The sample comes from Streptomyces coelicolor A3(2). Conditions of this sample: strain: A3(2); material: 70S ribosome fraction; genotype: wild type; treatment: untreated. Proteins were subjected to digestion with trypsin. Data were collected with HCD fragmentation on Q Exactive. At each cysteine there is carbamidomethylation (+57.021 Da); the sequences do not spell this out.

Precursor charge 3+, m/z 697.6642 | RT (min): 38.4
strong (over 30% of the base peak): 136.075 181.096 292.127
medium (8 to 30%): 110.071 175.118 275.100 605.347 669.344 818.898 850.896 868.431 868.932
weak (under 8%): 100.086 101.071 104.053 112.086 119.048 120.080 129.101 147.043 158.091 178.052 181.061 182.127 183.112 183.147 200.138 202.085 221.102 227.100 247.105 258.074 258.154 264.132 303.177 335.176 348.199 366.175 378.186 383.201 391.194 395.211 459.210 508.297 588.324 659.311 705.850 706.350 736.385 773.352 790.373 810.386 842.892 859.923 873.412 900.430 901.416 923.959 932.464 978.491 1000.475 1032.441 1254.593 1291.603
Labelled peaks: y1 +R (175.118) | y3 +HM[Oxidation] (459.210) | y5 +PL (669.344) | y5²⁺ (335.176) | y14²⁺ (850.896) | y15²⁺ +V (900.430) | b2 +YQ (292.127) | b3 +V (391.194) | b11 (1291.603) | y1-NH3 (158.091) | y2-CH4SO (258.154) | y3-CH4SO (395.211) | y4-CH4SO (508.297) | y5-CH4SO (605.347) | y5-CH4SO²⁺ (303.177) | y6-CH4SO (736.385) | y9-CH4SO (978.491) | y11-CH4SO (1254.593) | y14-CH4SO²⁺ (818.898) | y15-CH4SO²⁺ (868.431) | b2-NH3 (275.100) | a2 (264.132) | int. PE (227.100) | int. PLH (348.199) | int. PER (383.201) | int. PERFE (659.311) | imm(Q) (101.071) | imm(M) (104.053) | imm(H) (110.071) | imm(R-NH3) (112.086) | imm(F) (120.080) | imm(Y) (136.075) | y15-CH4SO²⁺ M+1 (868.932)
Best hit: YQVPERFEGGQMPLHM[Oxidation]R, probability 90%
Monoisotopic mass: 2089.9826 Da
Backbone bonds with an ion: 6 of 16
Protein: Large ribosomal subunit protein uL15 (rplO, P46787)
Species: Streptomyces coelicolor